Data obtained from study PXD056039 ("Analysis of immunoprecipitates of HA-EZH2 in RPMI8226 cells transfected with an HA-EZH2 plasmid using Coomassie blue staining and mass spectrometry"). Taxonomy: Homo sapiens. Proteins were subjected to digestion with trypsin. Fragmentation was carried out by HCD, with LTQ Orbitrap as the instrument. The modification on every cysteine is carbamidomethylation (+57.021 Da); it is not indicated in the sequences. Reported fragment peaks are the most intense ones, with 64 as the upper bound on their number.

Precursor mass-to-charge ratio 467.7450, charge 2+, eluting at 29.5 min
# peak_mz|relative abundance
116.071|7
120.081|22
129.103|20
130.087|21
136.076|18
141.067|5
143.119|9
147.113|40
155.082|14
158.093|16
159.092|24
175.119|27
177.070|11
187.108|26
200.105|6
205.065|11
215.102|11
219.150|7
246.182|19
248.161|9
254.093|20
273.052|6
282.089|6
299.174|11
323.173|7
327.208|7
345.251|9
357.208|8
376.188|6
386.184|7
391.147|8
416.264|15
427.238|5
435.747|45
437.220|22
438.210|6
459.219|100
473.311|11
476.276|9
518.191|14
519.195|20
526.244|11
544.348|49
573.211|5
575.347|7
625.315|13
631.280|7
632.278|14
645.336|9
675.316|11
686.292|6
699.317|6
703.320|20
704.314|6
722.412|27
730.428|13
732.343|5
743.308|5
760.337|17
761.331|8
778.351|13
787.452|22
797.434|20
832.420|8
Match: M[Oxidation]GWAQVVK
Confidence in the match: very strong, 99%
Could also be: none in contention
Modifications: oxidation on M1
Chemical formula: C42H67N11O11S
Precursor mass error: +1.3 ppm
Explained intensity: 37%
Backbone bonds with an ion: 7 of 7
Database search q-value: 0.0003
Matched peaks: 129.10 y1-H2O+; 130.09 y1-NH3+; 141.07 b2-CH4SO+; 147.11 y1+; 159.09 imm. W; 177.07 a2+; 205.07 b2+; 246.18 y2+; 299.17 internal AQV; 345.25 y3+; 357.21 y6-NH3++; 386.18 internal WAQ; 391.15 b3+; 435.75 precursor-CH4SO++; 473.31 y4+; 526.24 b5-CH4SO+; 544.35 y5+; 573.21 b5-NH3+; 625.32 b6-CH4SO+; 730.43 y6+; 787.45 y7+